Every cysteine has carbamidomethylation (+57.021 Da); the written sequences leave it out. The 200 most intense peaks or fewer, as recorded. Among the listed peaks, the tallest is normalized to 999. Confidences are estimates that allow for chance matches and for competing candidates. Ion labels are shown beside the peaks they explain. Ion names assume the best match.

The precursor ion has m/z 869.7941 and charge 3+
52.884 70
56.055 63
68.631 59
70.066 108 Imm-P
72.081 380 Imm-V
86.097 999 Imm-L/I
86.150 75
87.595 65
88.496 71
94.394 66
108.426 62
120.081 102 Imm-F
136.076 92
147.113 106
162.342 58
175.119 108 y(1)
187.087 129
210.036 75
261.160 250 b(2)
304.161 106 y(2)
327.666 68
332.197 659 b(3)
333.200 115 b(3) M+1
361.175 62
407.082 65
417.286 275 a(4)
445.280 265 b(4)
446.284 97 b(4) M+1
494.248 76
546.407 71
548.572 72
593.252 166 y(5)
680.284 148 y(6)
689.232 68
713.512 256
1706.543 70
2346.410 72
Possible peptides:
1) LFAIPSFELLANLAVTNISSSDER (highly likely, 90%)
Mods: none
Chemical formula: C117H187N29O38
Mass error: +0.5 ppm
Share of listed intensity explained: 67%
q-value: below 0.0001
Protein match: Probable acetate kinase (CNAG_06432, J9W3A6)
Position in protein: 22-45
Residues the ladder does not order: L1-F2, P5-I18, S20-D22

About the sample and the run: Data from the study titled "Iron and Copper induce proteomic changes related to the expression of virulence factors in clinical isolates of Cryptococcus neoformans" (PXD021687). Source species: Cryptococcus neoformans VNI. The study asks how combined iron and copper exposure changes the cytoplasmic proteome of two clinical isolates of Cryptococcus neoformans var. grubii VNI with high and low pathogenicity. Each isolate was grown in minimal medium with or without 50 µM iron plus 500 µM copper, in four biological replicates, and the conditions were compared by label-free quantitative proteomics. Sample details: strain: clinical isolate 2807 (VNI); material: cytoplasmic protein extract of yeast cells; medium: minimal medium. Digestion enzyme: trypsin. The mass spectrometer was Q Exactive HF.